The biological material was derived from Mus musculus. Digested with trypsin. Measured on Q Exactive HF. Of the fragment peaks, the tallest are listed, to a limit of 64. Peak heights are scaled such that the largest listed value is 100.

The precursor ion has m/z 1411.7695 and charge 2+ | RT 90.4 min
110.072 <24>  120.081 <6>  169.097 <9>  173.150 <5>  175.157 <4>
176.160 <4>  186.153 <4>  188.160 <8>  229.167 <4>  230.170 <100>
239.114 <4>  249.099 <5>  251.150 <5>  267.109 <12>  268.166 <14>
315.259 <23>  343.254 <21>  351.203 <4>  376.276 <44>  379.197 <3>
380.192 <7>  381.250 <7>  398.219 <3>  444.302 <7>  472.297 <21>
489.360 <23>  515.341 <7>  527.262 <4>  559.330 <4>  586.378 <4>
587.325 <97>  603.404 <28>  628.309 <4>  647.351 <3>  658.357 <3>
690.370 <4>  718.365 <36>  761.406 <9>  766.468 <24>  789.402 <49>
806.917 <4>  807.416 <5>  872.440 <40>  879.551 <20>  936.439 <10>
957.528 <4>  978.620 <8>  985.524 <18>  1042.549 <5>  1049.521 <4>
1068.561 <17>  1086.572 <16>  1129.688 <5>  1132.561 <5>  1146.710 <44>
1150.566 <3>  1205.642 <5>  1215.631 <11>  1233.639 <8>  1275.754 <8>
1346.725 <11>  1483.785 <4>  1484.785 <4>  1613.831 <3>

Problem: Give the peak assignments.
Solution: 376.276: y1, 489.360: y2, 603.404: y3, 766.468: y4, 879.551: y5, 978.620: y6, 1146.710: y8, 1275.754: y9, 343.254: b1, 472.297: b2, 587.325: b3, 718.365: b4, 789.402: b5, 936.439: b6, 1049.521: b7, 1150.566: b8, 586.378: y3-NH3, 1129.688: y8-NH3, 872.440: b6-CH4SO, 985.524: b7-CH4SO, 1086.572: b8-CH4SO, 1132.561: b8-H2O, 1233.639: b9-CH4SO, 1346.725: b10-CH4SO, 1483.785: b11-CH4SO, 1215.631: b19-NH3++, 315.259: a1, 444.302: a2, 559.330: a3, 690.370: a4, 761.406: a5, 169.097: internal-PA, 239.114: internal-HE-CO, 249.099: internal-HE-H2O, 251.150: internal-LH, 267.109: internal-HE, 268.166: internal-PAV, 380.192: internal-LHE, 381.250: internal-PAVL, 398.219: internal-FLH, 527.262: internal-FLHE, 658.357: internal-PAVLYN, 110.072: imm(H), 120.081: imm(F), 230.170: whole tag, 1484.785: b11-CH4SO isotope

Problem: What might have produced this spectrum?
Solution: (tmt)-IEDMAM(ox)LTFLHEPAVLYNLK(tmt)
Certainty: almost certain

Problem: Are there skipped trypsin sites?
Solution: None.

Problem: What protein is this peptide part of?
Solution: Myosin-6 (Myh6, Q02566), residues 87 to 106; the same sequence is also encoded elsewhere (other genes: 1).

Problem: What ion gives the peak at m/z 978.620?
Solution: m/z 978.620 corresponds to y6, i.e. the last 6 residues (VLYNLK), charge 1+.

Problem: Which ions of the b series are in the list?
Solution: b1, b2, b3, b4, b5, b6, b7 and b8.